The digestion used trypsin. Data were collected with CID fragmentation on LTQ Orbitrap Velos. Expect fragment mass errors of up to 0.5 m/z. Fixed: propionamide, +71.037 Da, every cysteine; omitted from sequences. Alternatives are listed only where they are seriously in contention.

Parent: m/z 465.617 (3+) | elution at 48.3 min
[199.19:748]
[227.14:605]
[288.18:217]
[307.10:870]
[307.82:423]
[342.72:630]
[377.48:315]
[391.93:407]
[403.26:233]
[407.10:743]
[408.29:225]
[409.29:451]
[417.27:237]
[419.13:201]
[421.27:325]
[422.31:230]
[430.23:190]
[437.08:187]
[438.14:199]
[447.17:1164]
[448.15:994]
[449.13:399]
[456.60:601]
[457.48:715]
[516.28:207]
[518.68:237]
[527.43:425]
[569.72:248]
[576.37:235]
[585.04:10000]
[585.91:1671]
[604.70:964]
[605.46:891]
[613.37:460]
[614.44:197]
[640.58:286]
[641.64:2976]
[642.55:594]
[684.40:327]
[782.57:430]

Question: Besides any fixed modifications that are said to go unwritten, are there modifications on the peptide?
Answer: Negative.

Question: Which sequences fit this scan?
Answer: ILDQLKAPVEIR, probability 0.99

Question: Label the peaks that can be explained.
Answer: 199.19 [a2]; 227.14 [b2]; 288.18 [y2]; 307.10 [y5 2+]; 342.72 [y6 2+]; 391.93 [b7 2+]; 417.27 [y3]; 516.28 [y4]; 527.43 [y9 2+]; 585.04 [y10 2+]; 613.37 [y5]; 614.44 [y5 13C]; 641.64 [y11 2+]; 684.40 [y6]; 782.57 [b7]

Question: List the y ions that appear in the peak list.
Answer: y2, y3, y4, y5, y6, y9, y10 and y11.